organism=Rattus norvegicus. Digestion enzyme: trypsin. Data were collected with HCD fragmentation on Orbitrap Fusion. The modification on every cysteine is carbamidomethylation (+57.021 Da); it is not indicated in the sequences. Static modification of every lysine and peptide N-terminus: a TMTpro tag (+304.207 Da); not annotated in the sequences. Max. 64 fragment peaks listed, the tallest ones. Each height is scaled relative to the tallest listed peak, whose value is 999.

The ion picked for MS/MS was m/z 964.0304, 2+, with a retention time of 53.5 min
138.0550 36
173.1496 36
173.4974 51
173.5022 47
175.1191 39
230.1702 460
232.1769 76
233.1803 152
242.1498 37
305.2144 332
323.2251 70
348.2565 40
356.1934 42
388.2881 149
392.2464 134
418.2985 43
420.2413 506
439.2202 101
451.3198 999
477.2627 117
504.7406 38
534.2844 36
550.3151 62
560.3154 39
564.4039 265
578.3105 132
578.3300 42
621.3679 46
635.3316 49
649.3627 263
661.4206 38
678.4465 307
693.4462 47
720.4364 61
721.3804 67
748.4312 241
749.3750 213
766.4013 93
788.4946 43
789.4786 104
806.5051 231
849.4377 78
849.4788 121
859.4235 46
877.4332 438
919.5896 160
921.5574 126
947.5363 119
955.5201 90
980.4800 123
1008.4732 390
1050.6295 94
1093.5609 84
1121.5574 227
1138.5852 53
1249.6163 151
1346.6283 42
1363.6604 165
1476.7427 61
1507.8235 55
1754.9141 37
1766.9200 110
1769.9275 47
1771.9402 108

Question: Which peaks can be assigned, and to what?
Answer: 451.3198 -> y_1 +K | 564.4039 -> y_2 +I | 678.4465 -> y_3 +N | 806.5051 -> y_4 +Q | 919.5896 -> y_5 +L | 1050.6295 -> y_6 +M | 1507.8235 -> y_11 | 420.2413 -> b_1 +D | 477.2627 -> b_2 +G | 578.3105 -> b_3 +T | 635.3316 -> b_4 +G | 749.3750 -> b_5 +N | 877.4332 -> b_6 +Q | 1008.4732 -> b_7 +M | 1121.5574 -> b_8 +L | 1249.6163 -> b_9 +Q | 1363.6604 -> b_10 +N | 1476.7427 -> b_11 +I | 661.4206 -> y_3-NH3 | 788.4946 -> y_4-H2O | 789.4786 -> y_4-NH3 | 859.4235 -> b_6-H2O | 1346.6283 -> b_10-NH3 | 392.2464 -> a_1 | 550.3151 -> a_3 | 721.3804 -> a_5 | 849.4377 -> a_6 | 980.4800 -> a_7 | 1093.5609 -> a_8 | 955.5201 -> prec-NH3 2+ | 242.1498 -> internal-LQ | 356.1934 -> internal-LQN | 305.2144 -> whole tag

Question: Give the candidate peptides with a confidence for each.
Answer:
1. DGTGNQMLQNIK (prob. 99%)

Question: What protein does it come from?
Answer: Vacuolar protein sorting 13 homolog A (Vps13a, A0ABK0LDG7), residues 3048 to 3059.